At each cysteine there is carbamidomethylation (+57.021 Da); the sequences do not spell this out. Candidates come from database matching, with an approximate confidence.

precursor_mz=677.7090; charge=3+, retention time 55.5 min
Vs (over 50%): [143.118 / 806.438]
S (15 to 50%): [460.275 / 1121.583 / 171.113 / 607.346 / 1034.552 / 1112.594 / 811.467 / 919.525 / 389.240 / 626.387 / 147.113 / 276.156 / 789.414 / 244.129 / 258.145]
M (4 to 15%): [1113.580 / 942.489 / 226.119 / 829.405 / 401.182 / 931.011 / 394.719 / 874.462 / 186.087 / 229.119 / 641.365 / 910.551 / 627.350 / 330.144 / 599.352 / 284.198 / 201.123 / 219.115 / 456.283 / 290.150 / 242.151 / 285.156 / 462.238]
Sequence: GLIDKVGQVSDIQAFALEK
Match confidence: almost certain, 99%
PTMs: none; Theoretical neutral mass: 2030.1048 Da; Intensity explained: 88%; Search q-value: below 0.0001; Protein match: Signal peptide peptidase A (sppA, A0A0H3C8B4); Position in protein: 252-270; Organism: Caulobacter vibrioides; Neutral mass: 2030.105 Da; Stretches of unproven order: G1-L2, D4-V6, G7-Q8, Q13-A14
Peak annotations:
- y1, 147.113
- y2, 276.156
- y3, 389.240
- y4, 460.275
- y5, 607.346
- y7, 806.438
- y8, 919.525
- y9, 1034.552
- y10, 1121.583
- y16^2, 874.462
- y17^2, 931.011
- b2, 171.113
- b3, 284.198
- b6, 626.387
- b8, 811.467
- b11, 1112.594
- y2-H2O, 258.145
- y7-NH3, 789.414
- y7-H2O^2, 394.719
- a2, 143.118
- GQ internal, 186.087
- ID-CO internal, 201.123
- AF internal, 219.115
- ID internal, 229.119
- IQ internal, 242.151
- DK internal, 244.129
- VGQ internal, 285.156
- AFA internal, 290.150
- IDKV internal, 456.283

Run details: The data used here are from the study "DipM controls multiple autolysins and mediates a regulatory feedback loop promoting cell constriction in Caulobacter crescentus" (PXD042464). Sample organism: Caulobacter vibrioides. Sample conditions: strain: NA1000 derivative; material: cells; extract: anti-FLAG co-immunoprecipitation after formaldehyde crosslinking. The digest was prepared with trypsin. Measured on Q Exactive Plus (HCD).